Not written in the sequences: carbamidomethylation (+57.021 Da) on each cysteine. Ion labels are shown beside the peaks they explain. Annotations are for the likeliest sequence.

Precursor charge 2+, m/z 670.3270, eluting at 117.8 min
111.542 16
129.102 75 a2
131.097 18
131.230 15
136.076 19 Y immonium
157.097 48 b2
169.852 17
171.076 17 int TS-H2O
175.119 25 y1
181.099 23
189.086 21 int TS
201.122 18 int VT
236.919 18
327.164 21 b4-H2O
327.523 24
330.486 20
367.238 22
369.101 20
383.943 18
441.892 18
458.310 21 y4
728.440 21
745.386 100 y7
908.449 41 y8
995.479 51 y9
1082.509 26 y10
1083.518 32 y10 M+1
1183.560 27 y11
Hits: {"GVTSSYGDDLLGR": "secure, 99%"}
Chemical formula: C56H90N16O22
Theoretical neutral mass: 1338.6416 Da
Precursor error: -1.6 ppm
Cleavages seen: 7 of 12
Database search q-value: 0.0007
Species: Physcomitrium patens
Neutral mass: 1338.639 Da
Order taken from the database: G1-V2, G7-D9, L10-G12

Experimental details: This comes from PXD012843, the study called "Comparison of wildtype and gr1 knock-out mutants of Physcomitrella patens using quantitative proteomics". Taxonomy: Physcomitrium patens. The sample: material: protonema; treatment: high light; time: 1 h; mixed genotypes: wild type background (plastid roGFP2 sensor line) and gr1 knockout. The sample was digested using trypsin. Run on Q Exactive, fragmented with HCD.